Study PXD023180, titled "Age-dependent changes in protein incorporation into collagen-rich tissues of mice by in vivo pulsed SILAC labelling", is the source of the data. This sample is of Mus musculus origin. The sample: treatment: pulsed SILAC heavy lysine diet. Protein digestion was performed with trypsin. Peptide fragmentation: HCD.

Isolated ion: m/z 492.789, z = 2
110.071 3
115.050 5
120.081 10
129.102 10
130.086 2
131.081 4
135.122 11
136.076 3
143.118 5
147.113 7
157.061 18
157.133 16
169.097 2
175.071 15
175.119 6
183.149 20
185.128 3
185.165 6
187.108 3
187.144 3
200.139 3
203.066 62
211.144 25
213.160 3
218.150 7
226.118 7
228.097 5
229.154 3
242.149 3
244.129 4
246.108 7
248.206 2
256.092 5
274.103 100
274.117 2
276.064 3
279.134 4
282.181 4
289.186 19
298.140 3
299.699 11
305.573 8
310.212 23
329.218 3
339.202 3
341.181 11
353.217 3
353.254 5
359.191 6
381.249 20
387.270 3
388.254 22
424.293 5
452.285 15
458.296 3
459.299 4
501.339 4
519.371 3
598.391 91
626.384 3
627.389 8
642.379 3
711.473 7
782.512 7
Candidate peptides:
1. SDAIPIVAAK	0.99
Modified residues: none
Formula: C44H77N11O14
Share of listed intensity explained: 75%
Taxon: Mus musculus
Precursor neutral mass: 983.563 Da
Peaks accounted for:
129.102	y1-H2O
130.086	y1-NH3
147.113	y1
157.133	internal AI-CO
175.071	a2
183.149	internal IP-CO
185.128	internal AI
185.165	internal IV-CO
200.139	y2-H2O
203.066	b2
211.144	internal IP
213.160	internal IV
218.150	y2
242.149	internal VAA
246.108	a3
256.092	b3-H2O
274.103	b3
282.181	internal AIP
289.186	y3
299.699	y6++
310.212	internal PIV
381.249	internal PIVA
388.254	y4
452.285	internal PIVAA
501.339	y5
598.391	y6
711.473	y7
782.512	y8